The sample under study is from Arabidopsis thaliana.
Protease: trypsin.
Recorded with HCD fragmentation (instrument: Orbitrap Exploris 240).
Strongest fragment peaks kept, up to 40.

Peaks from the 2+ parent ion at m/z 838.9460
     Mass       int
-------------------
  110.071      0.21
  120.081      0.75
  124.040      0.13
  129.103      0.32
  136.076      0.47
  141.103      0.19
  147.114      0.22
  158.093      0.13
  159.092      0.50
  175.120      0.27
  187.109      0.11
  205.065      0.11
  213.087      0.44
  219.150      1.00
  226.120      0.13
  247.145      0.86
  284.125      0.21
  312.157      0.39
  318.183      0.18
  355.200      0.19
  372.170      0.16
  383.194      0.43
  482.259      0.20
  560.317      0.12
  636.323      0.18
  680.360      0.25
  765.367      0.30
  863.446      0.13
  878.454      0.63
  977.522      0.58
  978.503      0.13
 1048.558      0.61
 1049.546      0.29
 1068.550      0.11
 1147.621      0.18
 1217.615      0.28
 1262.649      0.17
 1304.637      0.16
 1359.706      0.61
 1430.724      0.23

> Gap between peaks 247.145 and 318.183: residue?
The gap amounts to 71.038; the matching residue is alanine (A) at residue mass 71.037.

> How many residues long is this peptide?
Number of residues: 16.

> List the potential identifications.
FVAPDVAVLESDSTVK
Match confidence: 99%

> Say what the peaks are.
120.081 is imm F | 129.103 is y1-H2O | 147.114 is y1 | 213.087 is int(PD) | 219.150 is a2 | 247.145 is b2 | 284.125 is int(APD) | 312.157 is int(PDV) | 318.183 is b3 | 383.194 is int(VAPD) | 636.323 is y6 | 680.360 is y13(2+) | 765.367 is y7 | 878.454 is y8 | 977.522 is y9 | 1048.558 is y10 | 1147.621 is y11 | 1262.649 is y12 | 1359.706 is y13

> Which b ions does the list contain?
b2 and b3.